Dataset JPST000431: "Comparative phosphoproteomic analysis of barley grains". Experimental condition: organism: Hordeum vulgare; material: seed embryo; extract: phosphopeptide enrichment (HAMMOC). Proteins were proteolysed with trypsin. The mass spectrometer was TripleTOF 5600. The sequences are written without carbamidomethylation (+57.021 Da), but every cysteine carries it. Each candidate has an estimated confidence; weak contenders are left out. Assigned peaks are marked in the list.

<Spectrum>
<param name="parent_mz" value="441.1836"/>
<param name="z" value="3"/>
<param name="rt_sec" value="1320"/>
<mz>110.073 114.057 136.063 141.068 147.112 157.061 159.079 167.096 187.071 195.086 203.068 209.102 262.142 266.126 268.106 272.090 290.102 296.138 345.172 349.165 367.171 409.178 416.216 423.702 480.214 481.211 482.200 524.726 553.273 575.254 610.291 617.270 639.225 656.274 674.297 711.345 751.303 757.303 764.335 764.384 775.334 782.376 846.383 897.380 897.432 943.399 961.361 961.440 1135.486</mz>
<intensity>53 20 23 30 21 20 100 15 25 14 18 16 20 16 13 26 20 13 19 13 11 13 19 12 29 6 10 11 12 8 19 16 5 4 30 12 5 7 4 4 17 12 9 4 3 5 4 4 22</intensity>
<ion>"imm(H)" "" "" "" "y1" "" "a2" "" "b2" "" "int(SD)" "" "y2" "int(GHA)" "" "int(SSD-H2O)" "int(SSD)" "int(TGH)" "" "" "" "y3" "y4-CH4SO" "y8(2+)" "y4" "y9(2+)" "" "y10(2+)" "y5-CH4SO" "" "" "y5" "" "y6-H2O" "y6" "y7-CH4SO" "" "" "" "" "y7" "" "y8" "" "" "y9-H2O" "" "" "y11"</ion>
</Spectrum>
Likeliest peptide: DASSDATGHAM[+15.9949]DK 0.99
Matched intensity: 65%
Cleavages seen: 11 of 12
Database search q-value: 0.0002